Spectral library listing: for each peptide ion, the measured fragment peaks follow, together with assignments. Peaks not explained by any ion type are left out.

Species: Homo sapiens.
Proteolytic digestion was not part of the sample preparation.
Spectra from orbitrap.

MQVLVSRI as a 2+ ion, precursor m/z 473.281
686.4571=100 [y6+]
587.3885=64 [y5+]
260.1070=45 [b2+]
797.4897=24 [y7-NH3+]
814.5156=18 [y7+]
243.0804=15 [b2-NH3+]
796.5070=13 [y7-H2O+]
375.2356=13 [y3+]
213.1603=10 [int VL]
228.1348=8 [int QV]
359.1756=8 [b3+]
358.2099=8 [y3-NH3+]
185.1652=7 [int VL-CO]
132.1023=6 [y1+]
200.1397=5 [int QV-CO]
271.1771=4 [y2-NH3+]
457.2765=4 [y4-NH3+]
456.2936=3 [y4-H2O+]
232.1117=3 [a2+]
668.4426=2 [y6-H2O+]
570.3638=2 [y5-NH3+]
312.2286=2 [int VLV]
399.2208=1 [b7-NH3++]
341.2193=1 [int QVL]
669.4314=1 [y6-NH3+]
Certainty: secure

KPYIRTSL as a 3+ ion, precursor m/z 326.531
136.0761=100 [Imm-Y]
132.1023=75 [y1+]
476.2838=65 [y4+]
226.1556=56 [b2+]
209.1288=42 [b2-NH3+]
389.2196=38 [b3+]
658.4070=37 [b5+]
828.4755=36 [b7-H2O+]
818.4882=30 [a7+]
846.4861=26 [b7+]
219.1354=13 [y2+]
380.2304=13 [b6++]
321.1920=13 [b5-NH3++]
589.3701=12 [y5+]
458.2724=11 [y4-H2O+]
Certainty: secure

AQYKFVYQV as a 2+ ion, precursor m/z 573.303
136.0760=100 [Imm-Y]
200.1034=38 [b2+]
228.1348=25 [y2-H2O+]
737.4009=24 [b6+]
638.3295=24 [b5+]
229.1189=20 [y2-NH3+]
538.3043=15 [int YKFV]
120.0810=12 [Imm-F]
439.2349=11 [int YKF]
620.3199=11 [b5-H2O+]
363.1672=10 [b3+]
392.1823=7 [y3-NH3+]
375.2401=5 [int KFV]
491.2622=5 [b4+]
709.4027=5 [a6+]
246.1453=5 [y2+]
900.4621=3 [b7+]
610.3384=3 [a5+]
720.3786=3 [b6-NH3+]
946.5093=3 [y7+]
567.2953=2 [int QYKF]
783.4358=2 [y6+]
391.1980=2 [y3-H2O+]
474.2361=2 [b4-NH3+]
Certainty: secure

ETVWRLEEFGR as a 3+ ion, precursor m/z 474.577
1092.5613=100 [y8+]
120.0812=41 [Imm-F]
1191.6309=38 [y9+]
159.0922=29 [Imm-W]
906.4814=25 [y7+]
750.3806=18 [y6+]
379.2101=15 [y3+]
889.4571=14 [y7-NH3+]
1292.6765=13 [y10+]
175.1196=12 [y1+]
508.2527=11 [y4+]
637.2939=8 [y5+]
1074.5415=8 [y8-H2O+]
654.3384=7 [b5-H2O+]
213.0877=6 [b2-H2O+]
158.0929=6 [y1-NH3+]
232.1412=5 [y2+]
173.1289=5 [int TV-CO]
215.1152=4 [y2-NH3+]
203.1033=4 [a2+]
585.3164=4 [int WRLE]
343.1891=3 [int WR]
201.1239=3 [int TV]
619.2863=3 [y5-H2O+]
767.4178=3 [b6-H2O+]
362.1839=2 [y3-NH3+]
490.2425=2 [y4-H2O+]
896.4614=2 [b7-H2O+]
1173.6198=2 [y9-H2O+]
231.0991=2 [b2+]
785.4366=2 [b6+]
456.2751=2 [int WRL]
587.2854=2 [b9-NH3++]
444.7402=2 [y7-H2O++]
442.2574=1 [int VWR]
270.1936=1 [int RL]
259.0938=1 [int EE]
Certainty: secure